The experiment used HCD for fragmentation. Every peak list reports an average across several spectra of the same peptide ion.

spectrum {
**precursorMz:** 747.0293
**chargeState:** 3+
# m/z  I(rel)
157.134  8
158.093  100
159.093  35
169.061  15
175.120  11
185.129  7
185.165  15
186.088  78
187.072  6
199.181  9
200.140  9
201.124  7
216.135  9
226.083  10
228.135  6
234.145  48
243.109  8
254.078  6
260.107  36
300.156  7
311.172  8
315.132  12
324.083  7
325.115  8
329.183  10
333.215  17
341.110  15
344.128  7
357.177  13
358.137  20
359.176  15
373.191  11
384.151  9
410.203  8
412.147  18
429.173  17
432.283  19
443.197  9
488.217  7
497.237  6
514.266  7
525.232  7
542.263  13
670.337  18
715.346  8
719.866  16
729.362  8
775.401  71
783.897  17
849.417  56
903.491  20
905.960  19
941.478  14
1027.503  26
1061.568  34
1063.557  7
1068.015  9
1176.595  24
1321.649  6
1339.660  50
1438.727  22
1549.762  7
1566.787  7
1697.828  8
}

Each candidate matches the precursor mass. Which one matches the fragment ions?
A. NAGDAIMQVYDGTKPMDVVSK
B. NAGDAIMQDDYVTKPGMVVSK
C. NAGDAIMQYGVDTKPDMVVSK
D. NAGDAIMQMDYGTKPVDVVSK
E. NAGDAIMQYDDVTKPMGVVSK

Option A.

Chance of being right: 99%
Assigned peaks: 157.134 is AI-CO internal, 158.093 is a2, 169.061 is b2-NH3, 185.129 is AI internal, 186.088 is b2, 187.072 is DA internal, 200.140 is QV-CO internal, 216.135 is y2-H2O, 226.083 is b3-NH3, 228.135 is QV internal, 234.145 is y2, 243.109 is b3, 260.107 is MQ internal, 300.156 is DAI internal, 315.132 is AGDA internal, 333.215 is y3, 341.110 is b4-NH3, 344.128 is PMD internal, 357.177 is GDAI internal, 358.137 is b4, 359.176 is MQV internal, 373.191 is IMQ internal, 412.147 is b5-NH3, 429.173 is b5, 432.283 is y4, 443.197 is PMDV internal, 514.266 is a6, 525.232 is b6-NH3, 542.263 is b6, 670.337 is y12 2+, 719.866 is y13 2+, 775.401 is y7, 783.897 is y14 2+, 849.417 is y15 2+, 903.491 is y8, 905.960 is y16 2+, 941.478 is y17 2+, 1027.503 is y19 2+, 1061.568 is y10, 1176.595 is y11, 1321.649 is y12-H2O, 1339.660 is y12, 1438.727 is y13, 1549.762 is y14-NH3, 1566.787 is y14, 1697.828 is y15